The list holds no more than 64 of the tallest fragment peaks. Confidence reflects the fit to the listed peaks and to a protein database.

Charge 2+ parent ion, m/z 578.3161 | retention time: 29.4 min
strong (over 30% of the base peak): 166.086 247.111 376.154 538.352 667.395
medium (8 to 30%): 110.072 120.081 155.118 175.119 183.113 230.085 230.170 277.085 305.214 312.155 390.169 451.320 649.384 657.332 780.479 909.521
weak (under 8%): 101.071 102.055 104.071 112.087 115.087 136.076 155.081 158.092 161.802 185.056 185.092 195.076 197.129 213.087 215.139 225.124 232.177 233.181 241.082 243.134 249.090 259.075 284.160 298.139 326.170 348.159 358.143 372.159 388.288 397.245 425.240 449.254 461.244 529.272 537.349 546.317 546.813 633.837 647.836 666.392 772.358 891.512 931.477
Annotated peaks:
  538.352 y2
  247.111 b2
  667.395 y3
  376.154 b3
  451.320 y1
  183.113 b2-CH4SO
  780.479 y4
  312.155 b3-CH4SO
  909.521 y5
  649.384 y3-H2O
  390.169 int(M[Oxidation]EL)
  305.214 cleaved tag
  102.055 Imm-E
  891.512 y5-H2O
  425.240 b4-CH4SO
  372.159 int(M[Oxidation]EL-H2O)
  358.143 b3-H2O
  348.159 a3
  546.317 precursor-CH4SO 2+
Peptide call: VM[Oxidation]ELESK[TMTpro]
P(correct): 99%
Modified residues: oxidation on M2 and a TMTpro tag on K7 | Matched intensity: 49% | Bonds covered: 5 of 6 | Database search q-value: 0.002 | Organism: Homo sapiens | Observed mass: 1154.618 Da

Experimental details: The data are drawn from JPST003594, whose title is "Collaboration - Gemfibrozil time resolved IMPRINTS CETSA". Sample from Homo sapiens. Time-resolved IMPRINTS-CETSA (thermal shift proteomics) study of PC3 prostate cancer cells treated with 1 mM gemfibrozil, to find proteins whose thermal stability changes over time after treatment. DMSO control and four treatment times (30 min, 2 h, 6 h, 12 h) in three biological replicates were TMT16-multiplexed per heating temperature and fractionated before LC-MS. Conditions of this sample: strain: PC3; fraction: 18. Digestion of the proteins employed trypsin. Spectra were recorded on Q Exactive using HCD fragmentation.